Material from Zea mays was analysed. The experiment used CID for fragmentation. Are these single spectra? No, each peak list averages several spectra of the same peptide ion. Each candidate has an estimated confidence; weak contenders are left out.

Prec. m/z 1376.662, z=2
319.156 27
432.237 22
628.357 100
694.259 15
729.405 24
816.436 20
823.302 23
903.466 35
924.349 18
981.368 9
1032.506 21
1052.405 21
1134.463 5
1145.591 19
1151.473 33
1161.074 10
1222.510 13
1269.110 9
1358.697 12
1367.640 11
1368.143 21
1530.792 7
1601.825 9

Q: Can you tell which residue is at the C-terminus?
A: The residue is lysine (K).

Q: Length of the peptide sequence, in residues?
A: A total of 28 residues.

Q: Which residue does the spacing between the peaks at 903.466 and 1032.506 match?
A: It works out to 129.040, which fits glutamate (E) (residue mass 129.043).

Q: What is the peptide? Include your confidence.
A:
1) TDSEGGFETGAVATANVLESSTPVIDGK (99%)

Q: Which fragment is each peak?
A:
  319.156 y3
  432.237 y4
  628.357 y6
  694.259 b7
  729.405 y7
  816.436 y8
  823.302 b8
  903.466 y9
  924.349 b9
  981.368 b10
  1032.506 y10
  1052.405 b11
  1145.591 y11
  1151.473 b12
  1222.510 b13
  1358.697 y13
  1367.640 parent-H2O(2+)
  1368.143 parent-NH3(2+)
  1530.792 y15
  1601.825 y16

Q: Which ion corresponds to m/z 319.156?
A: The annotation at m/z 319.156 is y3, which stands for the last 3 residues (DGK), charge 1+.